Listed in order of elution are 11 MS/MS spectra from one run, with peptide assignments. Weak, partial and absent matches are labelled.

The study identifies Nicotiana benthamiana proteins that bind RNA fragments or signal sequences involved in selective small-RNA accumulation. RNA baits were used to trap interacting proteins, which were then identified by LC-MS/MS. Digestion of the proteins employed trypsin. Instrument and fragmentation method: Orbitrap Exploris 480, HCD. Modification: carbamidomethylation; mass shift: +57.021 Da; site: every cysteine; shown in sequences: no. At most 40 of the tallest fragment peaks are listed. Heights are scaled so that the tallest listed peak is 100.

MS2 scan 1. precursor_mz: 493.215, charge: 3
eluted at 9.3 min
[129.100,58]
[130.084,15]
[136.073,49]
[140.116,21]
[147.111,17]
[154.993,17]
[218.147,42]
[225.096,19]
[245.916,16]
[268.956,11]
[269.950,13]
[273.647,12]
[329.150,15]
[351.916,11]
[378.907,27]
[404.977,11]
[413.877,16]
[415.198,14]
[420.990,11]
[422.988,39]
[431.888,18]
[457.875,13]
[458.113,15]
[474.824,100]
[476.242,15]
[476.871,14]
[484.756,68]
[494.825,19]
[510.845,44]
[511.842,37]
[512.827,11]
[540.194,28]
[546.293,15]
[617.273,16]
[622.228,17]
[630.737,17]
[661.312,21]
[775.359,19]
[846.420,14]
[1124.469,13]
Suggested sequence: HSEGEYNDGRDAK (0.99)
Formula: C59H88N20O25 | Observed mass: 1476.623 Da
Annotation: 129.10 -> y1-H2O; 130.08 -> y1-NH3; 136.07 -> immonium Y; 147.11 -> y1; 218.15 -> y2; 225.10 -> b2; 273.65 -> y5 2+; 329.15 -> int. DGR; 540.19 -> b5; 546.29 -> y5; 622.23 -> b11-NH3 2+; 630.74 -> b11 2+; 661.31 -> y6; 775.36 -> y7; 1124.47 -> y10

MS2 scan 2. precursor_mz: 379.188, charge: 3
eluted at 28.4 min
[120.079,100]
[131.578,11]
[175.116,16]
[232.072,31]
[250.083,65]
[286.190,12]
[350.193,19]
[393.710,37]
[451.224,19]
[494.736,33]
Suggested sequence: FSDSPAAERR (0.98)
Formula: C47H74N16O17 | Observed mass: 1134.542 Da
Annotation: 120.08 -> immonium F; 175.12 -> y1; 350.19 -> y6 2+; 393.71 -> y7 2+; 451.22 -> y8 2+; 494.74 -> y9 2+

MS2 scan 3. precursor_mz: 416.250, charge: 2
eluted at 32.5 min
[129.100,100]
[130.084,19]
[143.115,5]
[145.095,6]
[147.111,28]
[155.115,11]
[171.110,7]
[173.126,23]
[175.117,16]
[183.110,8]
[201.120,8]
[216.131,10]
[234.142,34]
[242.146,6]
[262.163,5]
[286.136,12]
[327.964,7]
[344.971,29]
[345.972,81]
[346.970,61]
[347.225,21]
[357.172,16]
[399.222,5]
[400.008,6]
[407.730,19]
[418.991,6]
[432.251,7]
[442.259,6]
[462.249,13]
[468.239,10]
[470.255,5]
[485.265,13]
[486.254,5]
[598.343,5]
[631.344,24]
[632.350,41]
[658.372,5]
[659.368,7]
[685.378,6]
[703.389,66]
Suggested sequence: KAGIDLSK (0.98)
Formula: C36H66N10O12 | Observed mass: 830.485 Da
Annotation: 129.10 -> y1-H2O; 130.08 -> y1-NH3; 147.11 -> y1; 183.11 -> b2-NH3; 216.13 -> y2-H2O; 234.14 -> y2; 242.15 -> int. AGI; 286.14 -> int. GID; 347.23 -> y3; 357.17 -> int. AGID; 399.22 -> int. GIDL; 407.73 -> precursor-NH3 2+; 462.25 -> y4; 468.24 -> b5-NH3; 485.27 -> b5; 598.34 -> b6; 632.35 -> y6; 685.38 -> b7; 703.39 -> y7

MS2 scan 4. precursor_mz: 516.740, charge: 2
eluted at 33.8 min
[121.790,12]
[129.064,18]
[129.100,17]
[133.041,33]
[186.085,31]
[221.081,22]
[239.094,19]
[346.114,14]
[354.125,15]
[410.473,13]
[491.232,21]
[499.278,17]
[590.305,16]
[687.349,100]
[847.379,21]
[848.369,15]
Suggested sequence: GQCPVVGCR (0.90)
Formula: C40H69N15O13S2 | Observed mass: 1031.465 Da
Annotation: 133.04 -> immonium C(cam); 186.09 -> b2; 346.11 -> b3; 491.23 -> y4; 590.31 -> y5; 687.35 -> y6; 847.38 -> y7

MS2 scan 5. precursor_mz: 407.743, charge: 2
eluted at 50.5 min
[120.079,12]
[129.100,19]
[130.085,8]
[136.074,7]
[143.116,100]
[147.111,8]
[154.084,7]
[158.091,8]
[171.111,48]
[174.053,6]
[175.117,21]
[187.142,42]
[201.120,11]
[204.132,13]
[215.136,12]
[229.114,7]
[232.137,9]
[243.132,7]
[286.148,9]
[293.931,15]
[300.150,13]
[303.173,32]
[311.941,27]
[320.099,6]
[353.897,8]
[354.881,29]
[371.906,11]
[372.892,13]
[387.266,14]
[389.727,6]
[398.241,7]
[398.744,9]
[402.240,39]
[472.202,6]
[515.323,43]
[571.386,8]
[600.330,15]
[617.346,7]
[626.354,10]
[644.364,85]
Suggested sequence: AVELVAGR (0.95)
Formula: C35H63N11O11 | Observed mass: 813.471 Da
Annotation: 143.12 -> a2; 158.09 -> y1-NH3; 171.11 -> b2; 175.12 -> y1; 201.12 -> int. VE-CO; 215.14 -> int. EL-CO; 229.11 -> int. VE; 232.14 -> y2; 243.13 -> int. EL; 286.15 -> y3-NH3; 300.15 -> b3; 303.17 -> y3; 402.24 -> y4; 515.32 -> y5; 626.35 -> y6-H2O; 644.36 -> y6

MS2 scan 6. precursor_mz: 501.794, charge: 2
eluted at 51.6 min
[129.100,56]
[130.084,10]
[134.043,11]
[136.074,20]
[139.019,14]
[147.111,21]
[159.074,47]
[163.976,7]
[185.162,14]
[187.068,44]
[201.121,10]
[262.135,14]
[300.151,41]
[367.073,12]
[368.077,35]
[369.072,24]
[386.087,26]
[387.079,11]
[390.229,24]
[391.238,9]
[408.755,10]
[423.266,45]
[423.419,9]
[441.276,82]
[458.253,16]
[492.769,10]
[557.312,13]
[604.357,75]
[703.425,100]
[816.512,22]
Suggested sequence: DAIVTLKDK (0.95)
Formula: C44H79N11O15 | Observed mass: 1001.573 Da
Annotation: 129.10 -> y1-H2O; 130.08 -> y1-NH3; 147.11 -> y1; 159.07 -> a2; 187.07 -> b2; 201.12 -> int. VT; 262.14 -> y2; 300.15 -> b3; 390.23 -> y3; 408.76 -> y7 2+; 458.25 -> int. TLKD; 604.36 -> y5; 703.43 -> y6; 816.51 -> y7

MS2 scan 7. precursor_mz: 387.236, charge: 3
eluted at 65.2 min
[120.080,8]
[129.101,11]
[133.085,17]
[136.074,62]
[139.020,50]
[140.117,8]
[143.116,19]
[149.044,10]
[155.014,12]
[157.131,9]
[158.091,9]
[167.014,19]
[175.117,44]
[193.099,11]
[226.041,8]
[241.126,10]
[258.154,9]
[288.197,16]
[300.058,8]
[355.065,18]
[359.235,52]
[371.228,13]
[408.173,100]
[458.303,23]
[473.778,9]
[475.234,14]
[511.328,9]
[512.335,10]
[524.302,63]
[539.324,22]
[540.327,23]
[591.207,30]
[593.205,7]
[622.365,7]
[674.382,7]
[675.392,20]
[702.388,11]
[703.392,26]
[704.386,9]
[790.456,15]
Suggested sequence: LTRPAYVALR (0.85)
Formula: C53H90N16O13 | Observed mass: 1158.686 Da
Annotation: 136.07 -> immonium Y; 158.09 -> y1-NH3; 175.12 -> y1; 288.20 -> y2; 359.24 -> y3; 458.30 -> y4; 511.33 -> a5; 539.32 -> b5; 702.39 -> b6

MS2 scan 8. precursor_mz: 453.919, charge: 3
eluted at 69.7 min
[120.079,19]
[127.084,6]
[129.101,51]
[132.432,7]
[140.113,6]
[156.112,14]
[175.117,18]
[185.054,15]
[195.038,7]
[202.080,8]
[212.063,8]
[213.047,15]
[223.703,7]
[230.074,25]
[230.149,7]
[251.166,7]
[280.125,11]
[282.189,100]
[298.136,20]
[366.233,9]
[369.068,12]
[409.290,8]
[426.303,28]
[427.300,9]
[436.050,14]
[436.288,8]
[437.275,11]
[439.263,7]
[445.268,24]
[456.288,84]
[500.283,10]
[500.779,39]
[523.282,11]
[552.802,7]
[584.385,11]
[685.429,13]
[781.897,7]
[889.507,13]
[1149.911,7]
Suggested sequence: unidentified
Observed mass: 1358.735 Da

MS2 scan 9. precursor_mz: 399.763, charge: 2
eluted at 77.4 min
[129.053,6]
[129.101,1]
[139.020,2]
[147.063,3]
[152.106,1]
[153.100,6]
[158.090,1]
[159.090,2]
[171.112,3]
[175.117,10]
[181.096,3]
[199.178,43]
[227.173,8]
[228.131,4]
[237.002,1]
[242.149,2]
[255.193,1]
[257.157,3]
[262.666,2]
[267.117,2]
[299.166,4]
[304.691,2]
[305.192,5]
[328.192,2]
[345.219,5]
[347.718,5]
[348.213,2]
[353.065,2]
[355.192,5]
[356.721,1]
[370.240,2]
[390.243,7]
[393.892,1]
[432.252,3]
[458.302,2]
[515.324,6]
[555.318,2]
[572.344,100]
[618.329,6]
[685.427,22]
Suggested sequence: LLGGLAVR (0.95)
Formula: C36H67N11O9 | Observed mass: 797.511 Da
Annotation: 158.09 -> y1-NH3; 171.11 -> int. LG; 175.12 -> y1; 199.18 -> a2; 227.17 -> b2; 228.13 -> int. LGG; 242.15 -> int. GLA; 257.16 -> y2-NH3; 299.17 -> int. GGLA; 328.19 -> y3-NH3; 345.22 -> y3; 458.30 -> y4; 515.32 -> y5; 555.32 -> y6-NH3; 572.34 -> y6; 685.43 -> y7

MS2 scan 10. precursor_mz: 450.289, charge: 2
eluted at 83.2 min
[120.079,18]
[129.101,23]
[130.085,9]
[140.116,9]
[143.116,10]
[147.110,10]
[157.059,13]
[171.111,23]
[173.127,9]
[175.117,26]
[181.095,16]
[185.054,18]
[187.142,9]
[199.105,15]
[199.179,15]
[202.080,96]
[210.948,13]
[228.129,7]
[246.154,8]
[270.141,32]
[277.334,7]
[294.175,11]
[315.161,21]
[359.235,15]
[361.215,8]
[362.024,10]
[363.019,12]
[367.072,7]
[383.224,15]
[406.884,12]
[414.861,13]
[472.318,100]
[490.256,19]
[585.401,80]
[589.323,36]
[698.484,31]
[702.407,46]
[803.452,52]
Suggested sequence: SNIILLAR (0.95)
Formula: C40H74N12O11 | Observed mass: 898.563 Da
Annotation: 175.12 -> y1; 185.05 -> b2-NH3; 202.08 -> b2; 228.13 -> int. NI; 246.15 -> y2; 315.16 -> b3; 359.24 -> y3; 472.32 -> y4; 585.40 -> y5; 698.48 -> y6

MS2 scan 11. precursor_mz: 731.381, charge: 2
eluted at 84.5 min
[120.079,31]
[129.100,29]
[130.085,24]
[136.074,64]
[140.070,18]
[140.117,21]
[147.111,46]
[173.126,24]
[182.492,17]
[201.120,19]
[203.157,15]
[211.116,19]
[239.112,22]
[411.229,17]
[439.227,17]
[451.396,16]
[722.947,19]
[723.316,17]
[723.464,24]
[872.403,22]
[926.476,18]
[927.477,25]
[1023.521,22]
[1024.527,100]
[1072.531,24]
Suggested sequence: unassigned
Observed mass: 1460.747 Da